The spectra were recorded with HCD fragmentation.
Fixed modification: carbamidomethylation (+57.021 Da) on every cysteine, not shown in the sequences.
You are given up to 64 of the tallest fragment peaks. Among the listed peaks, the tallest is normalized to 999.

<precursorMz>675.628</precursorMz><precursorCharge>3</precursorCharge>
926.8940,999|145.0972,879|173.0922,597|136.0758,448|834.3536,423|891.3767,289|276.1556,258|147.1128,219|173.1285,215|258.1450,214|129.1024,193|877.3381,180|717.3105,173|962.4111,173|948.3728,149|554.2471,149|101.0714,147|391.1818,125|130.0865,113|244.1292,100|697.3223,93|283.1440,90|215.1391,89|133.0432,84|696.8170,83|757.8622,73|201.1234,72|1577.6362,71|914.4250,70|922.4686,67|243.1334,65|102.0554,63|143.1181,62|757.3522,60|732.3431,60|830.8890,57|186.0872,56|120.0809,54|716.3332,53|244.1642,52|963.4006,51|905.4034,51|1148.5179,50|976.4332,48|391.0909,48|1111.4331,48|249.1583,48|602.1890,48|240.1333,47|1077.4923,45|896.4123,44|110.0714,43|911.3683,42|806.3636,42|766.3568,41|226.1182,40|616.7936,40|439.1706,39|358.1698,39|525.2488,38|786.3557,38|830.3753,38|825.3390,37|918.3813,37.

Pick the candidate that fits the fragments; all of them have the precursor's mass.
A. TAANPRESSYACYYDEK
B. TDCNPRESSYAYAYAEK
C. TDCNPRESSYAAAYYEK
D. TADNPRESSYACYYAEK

TAANPRESSYACYYDEK, labeled A. How many b and y ions match? 19 for A, 3 for B, 3 for C and 5 for D.

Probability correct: 0.99
Ions assigned: 926.8940 -> y15^2; 145.0972 -> a2; 173.0922 -> b2; 136.0758 -> imm Y; 834.3536 -> y13^2; 891.3767 -> y14^2; 276.1556 -> y2; 147.1128 -> y1; 258.1450 -> y2-H2O; 129.1024 -> y1-H2O; 877.3381 -> y6; 717.3105 -> y5; 962.4111 -> y16^2; 948.3728 -> y7; 554.2471 -> y4; 391.1818 -> y3; 130.0865 -> y1-NH3; 244.1292 -> b3; 133.0432 -> imm C(cam); 914.4250 -> b9; 102.0554 -> imm E; 186.0872 -> int AN; 1148.5179 -> b11; 1111.4331 -> y8; 602.1890 -> int CYYD; 1077.4923 -> b10; 896.4123 -> b9-H2O; 226.1182 -> b3-H2O; 439.1706 -> y6^2; 358.1698 -> b4; 825.3390 -> y13-H2O^2; 918.3813 -> y15-NH3^2